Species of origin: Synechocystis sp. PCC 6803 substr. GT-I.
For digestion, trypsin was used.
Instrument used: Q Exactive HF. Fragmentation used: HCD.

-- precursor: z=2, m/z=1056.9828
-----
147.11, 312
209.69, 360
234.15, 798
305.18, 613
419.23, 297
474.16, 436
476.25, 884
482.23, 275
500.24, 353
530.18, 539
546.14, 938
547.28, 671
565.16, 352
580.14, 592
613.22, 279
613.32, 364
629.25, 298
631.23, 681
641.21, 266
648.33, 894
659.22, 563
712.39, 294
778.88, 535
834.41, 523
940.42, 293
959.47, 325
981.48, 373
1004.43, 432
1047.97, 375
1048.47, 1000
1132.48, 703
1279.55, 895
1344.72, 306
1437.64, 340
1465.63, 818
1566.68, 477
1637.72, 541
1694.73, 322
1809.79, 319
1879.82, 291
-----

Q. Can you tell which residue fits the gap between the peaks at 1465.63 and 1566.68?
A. The observed gap, 101.05, agrees with the residue mass of threonine (T), 101.05.

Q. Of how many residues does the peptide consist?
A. A total of 18 residues.

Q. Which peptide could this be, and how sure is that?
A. [-17.0265]-QVC[+57.0215]ADRYQQFWTAGNASK
Probability: 0.99

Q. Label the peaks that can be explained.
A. 1048.47 is precursor-NH3^2 | 1279.55 is b10 | 648.33 is y7 | 476.25 is y5 | 1465.63 is b11 | 234.15 is y2 | 1132.48 is b9 | 547.28 is y6 | 305.18 is y3 | 1637.72 is b13 | 778.88 is y13^2 | 834.41 is y8 | 1566.68 is b12 | 1004.43 is b8 | 1047.97 is precursor-H2O^2 | 981.48 is y9 | 1437.64 is a11 | 1694.73 is b14 | 147.11 is y1 | 419.23 is y4 | 940.42 is b16^2 | 1879.82 is b16

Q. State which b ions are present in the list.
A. b8, b9, b10, b11, b12, b13, b14 and b16.

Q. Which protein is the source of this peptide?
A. Fructose-bisphosphate aldolase class 2 (fbaA, Q55664), residues 314 to 331.

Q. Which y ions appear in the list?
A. y1, y2, y3, y4, y5, y6, y7, y8, y9 and y13.

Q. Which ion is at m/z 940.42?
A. m/z 940.42, ion b16^2, the first 16 residues (QVCADRYQQFWTAGNA), charge 2+.